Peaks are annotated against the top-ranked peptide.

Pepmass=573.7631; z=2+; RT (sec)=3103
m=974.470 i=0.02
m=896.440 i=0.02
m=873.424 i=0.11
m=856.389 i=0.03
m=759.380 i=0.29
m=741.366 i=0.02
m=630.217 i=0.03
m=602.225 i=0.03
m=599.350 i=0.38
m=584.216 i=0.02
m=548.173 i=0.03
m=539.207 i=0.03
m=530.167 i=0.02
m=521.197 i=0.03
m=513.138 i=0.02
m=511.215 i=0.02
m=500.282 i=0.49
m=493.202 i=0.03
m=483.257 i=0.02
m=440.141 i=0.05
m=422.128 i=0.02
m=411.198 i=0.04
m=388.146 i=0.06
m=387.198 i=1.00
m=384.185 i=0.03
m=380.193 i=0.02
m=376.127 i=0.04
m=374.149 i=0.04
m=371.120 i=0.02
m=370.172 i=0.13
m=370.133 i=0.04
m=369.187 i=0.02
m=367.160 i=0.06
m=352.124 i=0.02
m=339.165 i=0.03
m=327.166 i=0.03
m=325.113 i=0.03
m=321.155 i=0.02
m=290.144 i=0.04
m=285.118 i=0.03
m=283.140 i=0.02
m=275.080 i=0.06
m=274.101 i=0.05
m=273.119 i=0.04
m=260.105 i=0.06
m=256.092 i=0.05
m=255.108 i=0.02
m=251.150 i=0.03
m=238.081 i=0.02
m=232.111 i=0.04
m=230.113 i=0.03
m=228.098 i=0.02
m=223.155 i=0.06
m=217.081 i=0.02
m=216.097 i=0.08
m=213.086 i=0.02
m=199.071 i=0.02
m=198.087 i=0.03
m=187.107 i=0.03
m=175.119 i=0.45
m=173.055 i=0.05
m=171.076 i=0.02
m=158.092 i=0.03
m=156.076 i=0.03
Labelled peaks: 175.119 [y1 +R] | 290.144 [y2 +D] | 387.198 [y3 +P] | 500.282 [y4 +I] | 599.350 [y5 +V] | 759.380 [y6 +C(cam)] | 380.193 [y6^2] | 873.424 [y7 +N] | 974.470 [y8 +T] | 173.055 [b2 +GD] | 274.101 [b3 +T] | 388.146 [b4 +N] | 548.173 [b5 +C(cam)] | 158.092 [y1-NH3] | 273.119 [y2-NH3] | 369.187 [y3-H2O] | 370.172 [y3-NH3] | 483.257 [y4-NH3] | 741.366 [y6-H2O] | 856.389 [y7-NH3] | 256.092 [b3-H2O] | 370.133 [b4-H2O] | 371.120 [b4-NH3] | 530.167 [b5-H2O] | 630.217 [b6-NH3] | 198.087 [int. TN-H2O] | 199.071 [int. DT-H2O] | 213.086 [int. PD] | 216.097 [int. TN] | 217.081 [int. DT] | 232.111 [int. C(cam)V-CO] | 260.105 [int. C(cam)V] | 275.080 [int. NC(cam)] | 374.149 [int. NC(cam)V] | 376.127 [int. TNC(cam)]
Peptide candidates:
* GDTNC(cam)VIPDR (0.99)
Mods: carbamidomethylation on C5
Theoretical neutral mass: 1145.5135 Da
Matched intensity: 82%
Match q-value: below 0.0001
Source protein: Isocitrate dehydrogenase [NADP] (icd, Q5LKR6)
Position in protein: 371-380
Neutral mass: 1145.512 Da

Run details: The study covers Alteromonas macleodii and Ruegeria pomeroyi DSS-3. Protein extracts, tryptic digest; trap and C18 Reprosil-Gold nanoLC column, 190 min formic acid/acetonitrile gradient; Orbitrap Fusion, orbitrap MS1 at 240000 resolution, data-dependent ion-trap MS/MS, label-free. Sample conditions: strain: DSS-3; material: cells; medium: acetate. Proteins were subjected to digestion with trypsin. Instrument: Orbitrap Fusion.